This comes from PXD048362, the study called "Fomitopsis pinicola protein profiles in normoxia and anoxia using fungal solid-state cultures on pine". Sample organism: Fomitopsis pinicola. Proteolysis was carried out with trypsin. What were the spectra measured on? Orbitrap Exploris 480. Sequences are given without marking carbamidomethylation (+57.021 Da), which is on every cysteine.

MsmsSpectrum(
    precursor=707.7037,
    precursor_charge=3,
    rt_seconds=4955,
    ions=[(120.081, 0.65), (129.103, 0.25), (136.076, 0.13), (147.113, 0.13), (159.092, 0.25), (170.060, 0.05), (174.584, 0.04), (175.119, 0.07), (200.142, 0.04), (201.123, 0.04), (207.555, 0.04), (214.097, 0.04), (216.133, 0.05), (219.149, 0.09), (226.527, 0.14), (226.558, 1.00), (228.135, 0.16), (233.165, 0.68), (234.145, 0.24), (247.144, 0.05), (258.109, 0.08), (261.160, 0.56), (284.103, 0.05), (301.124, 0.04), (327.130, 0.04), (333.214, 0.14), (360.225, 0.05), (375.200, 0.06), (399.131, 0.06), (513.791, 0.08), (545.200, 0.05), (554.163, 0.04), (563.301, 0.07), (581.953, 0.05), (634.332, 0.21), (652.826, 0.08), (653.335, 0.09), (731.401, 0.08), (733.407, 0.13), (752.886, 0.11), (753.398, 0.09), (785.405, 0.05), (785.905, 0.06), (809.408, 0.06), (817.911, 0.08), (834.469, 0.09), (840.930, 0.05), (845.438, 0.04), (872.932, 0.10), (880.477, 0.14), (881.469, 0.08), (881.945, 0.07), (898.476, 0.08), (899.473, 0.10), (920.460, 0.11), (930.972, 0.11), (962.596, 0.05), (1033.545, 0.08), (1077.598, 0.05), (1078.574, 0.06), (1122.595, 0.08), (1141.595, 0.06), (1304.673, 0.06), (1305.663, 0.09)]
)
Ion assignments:
120.081: Imm-F
129.103: y1-H2O
136.076: Imm-Y
147.113: y1
200.142: internal-VQ-CO
201.123: internal-SI
216.133: y2-H2O
219.149: internal-FV-CO
228.135: internal-VQ
233.165: a2
234.145: y2
247.144: internal-FV
258.109: internal-QE
261.160: b2
333.214: y3
360.225: b3
375.200: internal-FVQ
513.791: y9 2+
652.826: y11 2+
752.886: y13 2+
834.469: y8-CH4SO
872.932: y15-NH3 2+
880.477: y8-H2O
898.476: y8
930.972: y16 2+
1077.598: y10-CH4SO
1141.595: y10
1304.673: y11
Possible sequences:
- LFVQESIYDKFM(+15.99)SALVSK, secure
Formula: C98H153N21O29S; Calculated mass: 2120.0864 Da; Precursor error: +1.4 ppm; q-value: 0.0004
Probable co-eluting peptide: WNDELGPGKELFVASGMLR, 3+, precursor 707.03. Ions: y1 175.119, b4 545.200, y5 563.301, y6 634.332, y7 733.407, y10 1122.595